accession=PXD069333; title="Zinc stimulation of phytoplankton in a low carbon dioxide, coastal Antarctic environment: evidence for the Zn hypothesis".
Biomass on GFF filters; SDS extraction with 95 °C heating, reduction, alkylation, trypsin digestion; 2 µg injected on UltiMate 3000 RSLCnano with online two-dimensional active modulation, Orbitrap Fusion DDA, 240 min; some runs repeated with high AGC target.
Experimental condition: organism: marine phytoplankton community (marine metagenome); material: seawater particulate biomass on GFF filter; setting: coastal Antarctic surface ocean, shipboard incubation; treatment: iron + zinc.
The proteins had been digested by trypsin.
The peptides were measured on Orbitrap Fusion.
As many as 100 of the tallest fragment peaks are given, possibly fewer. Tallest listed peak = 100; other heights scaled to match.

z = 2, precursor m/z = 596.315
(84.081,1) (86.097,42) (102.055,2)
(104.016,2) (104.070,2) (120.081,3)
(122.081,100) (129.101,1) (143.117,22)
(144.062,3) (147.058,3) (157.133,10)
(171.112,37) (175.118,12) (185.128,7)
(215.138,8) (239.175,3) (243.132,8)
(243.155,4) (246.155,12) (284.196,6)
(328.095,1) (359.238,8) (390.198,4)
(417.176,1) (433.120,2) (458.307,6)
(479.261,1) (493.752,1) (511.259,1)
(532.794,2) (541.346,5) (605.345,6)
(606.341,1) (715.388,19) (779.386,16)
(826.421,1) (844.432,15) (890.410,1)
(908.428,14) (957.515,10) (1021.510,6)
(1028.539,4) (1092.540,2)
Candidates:
  VALEC(pam)M(ox)VLAR	high, 90%
Elemental formula: C50H90N14O15S2 | Calculated mass: 1190.6152 Da | Matched intensity: 68% | Bond coverage: 9 of 9 | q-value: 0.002 | Stretches of unproven order: none
Marked peaks:
imm L/I	86.097
imm E	102.055
a2	143.117
internal AL-CO	157.133
b2	171.112
y1	175.118
internal AL	185.128
internal LE-CO	215.138
internal LE	243.132
y2	246.155
b3	284.196
y3	359.238
y6++	390.198
internal LEC(pam)	417.176
y4	458.307
y8-CH4SO++	479.261
y8++	511.259
y5-CH4SO	541.346
y5	605.345
y6-CH4SO	715.388
y6	779.386
y7-CH4SO	844.432
y7-H2O	890.410
y7	908.428
y8-CH4SO	957.515
y8	1021.510
y9	1092.540